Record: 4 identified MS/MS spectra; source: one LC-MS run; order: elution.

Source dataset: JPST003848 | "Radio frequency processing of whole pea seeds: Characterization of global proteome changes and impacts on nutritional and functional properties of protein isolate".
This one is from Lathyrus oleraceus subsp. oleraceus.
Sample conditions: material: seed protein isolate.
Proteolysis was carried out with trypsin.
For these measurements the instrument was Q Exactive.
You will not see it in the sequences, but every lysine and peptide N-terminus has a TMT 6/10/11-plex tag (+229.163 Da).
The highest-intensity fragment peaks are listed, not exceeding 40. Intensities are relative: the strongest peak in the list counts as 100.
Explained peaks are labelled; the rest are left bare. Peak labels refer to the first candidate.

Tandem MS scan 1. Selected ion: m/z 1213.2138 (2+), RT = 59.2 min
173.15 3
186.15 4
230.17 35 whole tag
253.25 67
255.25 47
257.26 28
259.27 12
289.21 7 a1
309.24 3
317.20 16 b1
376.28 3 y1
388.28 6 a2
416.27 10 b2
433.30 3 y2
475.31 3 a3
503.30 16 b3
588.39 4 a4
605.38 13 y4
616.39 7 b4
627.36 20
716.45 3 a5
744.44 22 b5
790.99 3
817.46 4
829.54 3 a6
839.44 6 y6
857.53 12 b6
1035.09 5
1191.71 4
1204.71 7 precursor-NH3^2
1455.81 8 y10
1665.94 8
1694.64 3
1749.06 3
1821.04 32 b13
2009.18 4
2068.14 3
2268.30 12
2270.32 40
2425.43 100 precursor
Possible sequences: {"SVSLQLISATKPDATGK with a sodium ion in place of a proton (+21.982 Da) (unlocalised)": "good, 90%"}
Neutral mass: 2424.413 Da

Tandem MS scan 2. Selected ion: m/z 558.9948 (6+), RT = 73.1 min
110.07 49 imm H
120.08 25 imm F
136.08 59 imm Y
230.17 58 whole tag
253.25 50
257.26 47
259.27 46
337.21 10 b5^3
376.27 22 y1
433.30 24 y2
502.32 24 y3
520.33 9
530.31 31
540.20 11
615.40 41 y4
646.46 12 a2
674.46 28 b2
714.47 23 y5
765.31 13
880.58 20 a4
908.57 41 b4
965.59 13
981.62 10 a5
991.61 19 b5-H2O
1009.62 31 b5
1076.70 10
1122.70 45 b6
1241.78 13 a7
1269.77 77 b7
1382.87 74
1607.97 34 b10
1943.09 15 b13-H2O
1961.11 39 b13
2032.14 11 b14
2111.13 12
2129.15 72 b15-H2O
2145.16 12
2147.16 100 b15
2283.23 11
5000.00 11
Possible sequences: {"SKPHTIFLPQHTDADYILVVLS[Dehydrated]GK": "good, 85%"}
PTMs: dehydration on S22 | Elemental formula: C148[13C]12H253N34[15N]3O40 | Explained intensity: 72% | Bonds covered: 14 of 23 | Neutral mass: 3347.925 Da

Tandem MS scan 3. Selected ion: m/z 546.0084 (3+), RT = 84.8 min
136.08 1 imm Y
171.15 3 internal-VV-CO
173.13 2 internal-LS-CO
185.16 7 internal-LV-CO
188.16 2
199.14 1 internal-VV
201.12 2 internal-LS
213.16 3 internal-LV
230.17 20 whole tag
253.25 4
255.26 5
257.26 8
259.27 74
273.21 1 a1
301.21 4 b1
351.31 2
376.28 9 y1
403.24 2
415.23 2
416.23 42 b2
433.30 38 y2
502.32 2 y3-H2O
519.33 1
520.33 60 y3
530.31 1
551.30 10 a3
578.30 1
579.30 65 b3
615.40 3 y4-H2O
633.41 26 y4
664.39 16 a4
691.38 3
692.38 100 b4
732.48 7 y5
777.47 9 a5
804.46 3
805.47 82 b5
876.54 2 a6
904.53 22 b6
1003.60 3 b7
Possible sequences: {"ADYILVVLSGK": "firm, 99%"}
PTMs: only the fixed ones | Elemental formula: C71[13C]8H132N14[15N]2O20 | Explained intensity: 83% | Bonds covered: 10 of 10 | Neutral mass: 1635.003 Da | Termini: one end was not made by the enzyme

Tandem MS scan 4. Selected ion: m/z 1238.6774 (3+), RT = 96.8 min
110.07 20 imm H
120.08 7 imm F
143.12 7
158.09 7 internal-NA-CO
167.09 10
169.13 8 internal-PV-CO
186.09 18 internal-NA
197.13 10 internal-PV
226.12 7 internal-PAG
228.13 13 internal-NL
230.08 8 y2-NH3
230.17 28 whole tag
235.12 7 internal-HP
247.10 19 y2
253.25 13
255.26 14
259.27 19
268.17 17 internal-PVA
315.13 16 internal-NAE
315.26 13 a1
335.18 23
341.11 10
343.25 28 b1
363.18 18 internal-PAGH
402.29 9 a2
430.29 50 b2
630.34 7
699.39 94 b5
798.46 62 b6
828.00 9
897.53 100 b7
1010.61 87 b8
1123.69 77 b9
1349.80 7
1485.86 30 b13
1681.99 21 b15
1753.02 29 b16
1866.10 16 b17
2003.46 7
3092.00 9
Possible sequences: {"LSPGDVVIIPAGHPVAITASSNLNLLGFGINAENN": "good, 90%"}
PTMs: only the fixed ones | Elemental formula: C163[13C]4H270N43[15N]O51 | Explained intensity: 86% | Bonds covered: 12 of 34 | Neutral mass: 3713.010 Da | Termini: one end was not made by the enzyme